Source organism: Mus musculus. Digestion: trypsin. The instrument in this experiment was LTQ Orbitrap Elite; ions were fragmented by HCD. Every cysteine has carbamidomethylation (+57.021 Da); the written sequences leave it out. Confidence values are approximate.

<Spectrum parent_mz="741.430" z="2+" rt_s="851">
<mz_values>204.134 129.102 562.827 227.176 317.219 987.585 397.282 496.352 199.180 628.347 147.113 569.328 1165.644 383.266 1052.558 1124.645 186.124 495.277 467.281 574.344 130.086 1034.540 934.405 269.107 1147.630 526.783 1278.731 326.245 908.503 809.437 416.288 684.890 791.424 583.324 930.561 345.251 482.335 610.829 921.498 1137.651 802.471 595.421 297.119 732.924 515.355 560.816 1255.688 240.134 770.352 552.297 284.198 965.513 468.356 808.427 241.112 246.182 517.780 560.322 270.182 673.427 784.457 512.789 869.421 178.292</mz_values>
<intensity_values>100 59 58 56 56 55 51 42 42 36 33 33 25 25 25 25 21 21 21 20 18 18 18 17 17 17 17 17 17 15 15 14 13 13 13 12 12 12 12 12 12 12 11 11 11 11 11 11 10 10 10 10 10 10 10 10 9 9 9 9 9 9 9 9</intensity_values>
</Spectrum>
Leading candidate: LLMHGKEVGSIIGK - 99%
Modified residues: none
Formula: C66H116N18O18S
Calculated monoisotopic mass: 1480.8436 Da
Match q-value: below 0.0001
Precursor neutral mass: 1480.845 Da
Fragment assignments:
- y1-18, 129.102
- y1-17, 130.086
- y1, 147.113
- y2-18, 186.124
- a2, 199.180
- y2, 204.134
- b2, 227.176
- int(MH-28), 241.112
- int(MH), 269.107
- int(IIG), 284.198
- y3, 317.219
- a4, 467.281
- b4, 495.277
- b10-18^2, 517.780
- b10^2, 526.783
- b5, 552.297
- y11^2, 562.827
- b11^2, 583.324
- y12^2, 628.347
- y7, 673.427
- y13^2, 684.890
- p-17^2, 732.924
- y8-18, 784.457
- b7-18, 791.424
- y8, 802.471
- b7, 809.437
- b8, 908.503
- y9, 930.561
- y10, 987.585
- b10-18, 1034.540
- b10, 1052.558
- y11, 1124.645
- a11, 1137.651
- b11-18, 1147.630
- b11, 1165.644
- y12, 1255.688
- b12, 1278.731